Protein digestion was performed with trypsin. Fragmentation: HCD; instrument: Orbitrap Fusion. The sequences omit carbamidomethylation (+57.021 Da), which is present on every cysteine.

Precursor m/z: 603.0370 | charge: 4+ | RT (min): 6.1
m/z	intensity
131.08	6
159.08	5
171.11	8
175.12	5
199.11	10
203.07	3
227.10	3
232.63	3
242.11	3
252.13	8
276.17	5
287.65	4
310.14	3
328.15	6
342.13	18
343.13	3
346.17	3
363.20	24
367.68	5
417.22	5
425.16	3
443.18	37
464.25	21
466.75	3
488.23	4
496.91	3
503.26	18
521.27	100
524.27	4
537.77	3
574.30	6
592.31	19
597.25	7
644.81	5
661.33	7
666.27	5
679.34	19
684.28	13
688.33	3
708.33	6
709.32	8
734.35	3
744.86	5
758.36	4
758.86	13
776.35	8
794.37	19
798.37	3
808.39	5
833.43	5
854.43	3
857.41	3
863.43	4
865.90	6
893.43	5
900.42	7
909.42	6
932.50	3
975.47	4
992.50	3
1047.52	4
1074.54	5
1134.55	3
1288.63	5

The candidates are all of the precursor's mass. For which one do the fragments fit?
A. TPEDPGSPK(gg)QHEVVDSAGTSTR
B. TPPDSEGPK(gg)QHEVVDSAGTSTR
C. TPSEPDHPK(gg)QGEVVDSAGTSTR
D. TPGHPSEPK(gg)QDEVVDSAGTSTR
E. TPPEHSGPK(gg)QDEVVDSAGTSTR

Select A (TPEDPGSPK(gg)QHEVVDSAGTSTR).

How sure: probable, 95%
Peak annotations: y5 = 521.27, b4 = 443.18, y3 = 363.20, y4 = 464.25, y6 = 592.31, y7 = 679.34, y8 = 794.37, y5-H2O = 503.26, internal PED = 342.13, b7 = 684.28, b13(2+) = 758.86, b2 = 199.11, b12(2+) = 709.32, y5-H2O(2+) = 252.13, y8-H2O = 776.35, a2 = 171.11, b16-H2O(2+) = 900.42, b6 = 597.25, y7-H2O = 661.33, b3 = 328.15, b15(2+) = 865.90, internal SA-CO = 131.08, b16(2+) = 909.42, y6-H2O = 574.30, y1 = 175.12, internal SA = 159.08, y9 = 893.43, internal PK(gg)QHEV = 833.43, b7-H2O = 666.27, y2 = 276.17, b14(2+) = 808.39, y15(2+) = 863.43, y6-H2O(2+) = 287.65, y10-NH3 = 975.47, internal PE = 227.10, b4-H2O = 425.16, y15-H2O(2+) = 854.43, internal DS = 203.07, internal PK(gg)QHE = 734.35, y10 = 992.50, y4(2+) = 232.63, y3-NH3 = 346.17, internal PGS = 242.11, b3-H2O = 310.14